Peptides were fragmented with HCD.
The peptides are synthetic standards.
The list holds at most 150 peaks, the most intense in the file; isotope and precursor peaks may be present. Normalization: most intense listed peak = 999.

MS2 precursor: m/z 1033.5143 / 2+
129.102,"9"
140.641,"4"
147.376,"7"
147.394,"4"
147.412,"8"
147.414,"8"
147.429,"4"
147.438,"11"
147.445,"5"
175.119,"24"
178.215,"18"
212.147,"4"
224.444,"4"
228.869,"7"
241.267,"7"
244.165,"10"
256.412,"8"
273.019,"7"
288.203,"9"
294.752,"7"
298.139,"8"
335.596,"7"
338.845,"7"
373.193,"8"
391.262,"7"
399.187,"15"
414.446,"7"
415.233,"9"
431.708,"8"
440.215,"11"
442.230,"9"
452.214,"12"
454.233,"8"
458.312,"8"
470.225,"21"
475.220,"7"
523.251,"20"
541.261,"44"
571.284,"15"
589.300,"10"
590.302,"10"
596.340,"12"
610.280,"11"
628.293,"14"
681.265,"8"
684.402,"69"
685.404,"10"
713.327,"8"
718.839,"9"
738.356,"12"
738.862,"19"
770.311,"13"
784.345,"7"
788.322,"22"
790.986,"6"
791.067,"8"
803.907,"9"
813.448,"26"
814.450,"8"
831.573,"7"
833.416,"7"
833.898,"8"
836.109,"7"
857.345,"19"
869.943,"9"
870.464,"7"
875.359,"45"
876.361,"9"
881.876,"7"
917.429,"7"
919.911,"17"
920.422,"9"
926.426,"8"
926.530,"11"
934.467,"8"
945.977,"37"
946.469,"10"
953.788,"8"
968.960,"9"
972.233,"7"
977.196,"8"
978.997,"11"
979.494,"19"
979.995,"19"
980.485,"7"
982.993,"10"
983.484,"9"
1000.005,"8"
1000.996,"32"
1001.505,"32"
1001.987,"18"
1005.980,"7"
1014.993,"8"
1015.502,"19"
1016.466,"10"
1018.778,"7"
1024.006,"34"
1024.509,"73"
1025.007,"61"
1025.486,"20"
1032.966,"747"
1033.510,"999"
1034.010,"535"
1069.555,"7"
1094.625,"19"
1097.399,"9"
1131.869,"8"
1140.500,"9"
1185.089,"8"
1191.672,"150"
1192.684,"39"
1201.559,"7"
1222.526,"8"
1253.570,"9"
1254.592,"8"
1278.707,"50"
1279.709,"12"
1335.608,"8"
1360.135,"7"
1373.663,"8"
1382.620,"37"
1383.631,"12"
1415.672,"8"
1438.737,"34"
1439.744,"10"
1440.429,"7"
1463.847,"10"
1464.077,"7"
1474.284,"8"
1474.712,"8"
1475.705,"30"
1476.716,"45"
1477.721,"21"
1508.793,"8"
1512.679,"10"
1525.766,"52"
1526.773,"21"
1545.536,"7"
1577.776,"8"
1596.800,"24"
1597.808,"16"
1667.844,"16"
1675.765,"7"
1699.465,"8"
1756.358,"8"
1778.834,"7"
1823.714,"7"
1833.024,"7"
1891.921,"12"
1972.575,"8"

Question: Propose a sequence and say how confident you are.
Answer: {"TPEAAASC(+57.02)SPPALEPEAVIR": "confident, 99%"}

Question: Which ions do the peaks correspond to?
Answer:
175.119: y1
288.203: y2
298.139: internal PEA
399.187: b4
440.215: internal PEAAA
442.230: a5
452.214: b5-H2O
458.312: y4
470.225: b5
523.251: b6-H2O
541.261: b6
596.340: y11(2+)
610.280: b7-H2O
628.293: b7
684.402: y6
685.404: y6 iso1
770.311: b8-H2O
788.322: b8
813.448: y7
814.450: y7 iso1
857.345: b9-H2O
869.943: y17(2+)
875.359: b9
876.361: b9 iso1
926.530: y8
934.467: y18(2+)
982.993: y19(2+)
1024.509: parent-H2O(2+)
1025.007: parent-H2O(2+) iso1
1033.510: parent(2+)
1034.010: parent(2+) iso1
1094.625: y10
1140.500: b12
1191.672: y11
1192.684: y11 iso1
1253.570: b13
1278.707: y12
1279.709: y12 iso1
1382.620: b14
1383.631: b14 iso1
1438.737: y13
1439.744: y13 iso1
1525.766: y14
1526.773: y14 iso1
1596.800: y15
1597.808: y15 iso1
1667.844: y16
1778.834: b18
1891.921: b19

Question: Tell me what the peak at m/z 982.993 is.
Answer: Identity of m/z 982.993: y19(2+) - the last 19 residues (PEAAASCSPPALEPEAVIR), charge 2+.

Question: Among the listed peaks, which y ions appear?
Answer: y1, y2, y4, y6, y7, y8, y10, y11, y12, y13, y14, y15, y16, y17, y18 and y19.

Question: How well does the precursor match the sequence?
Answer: We calculate m/z 1033.5148, so the error is -0.5 ppm.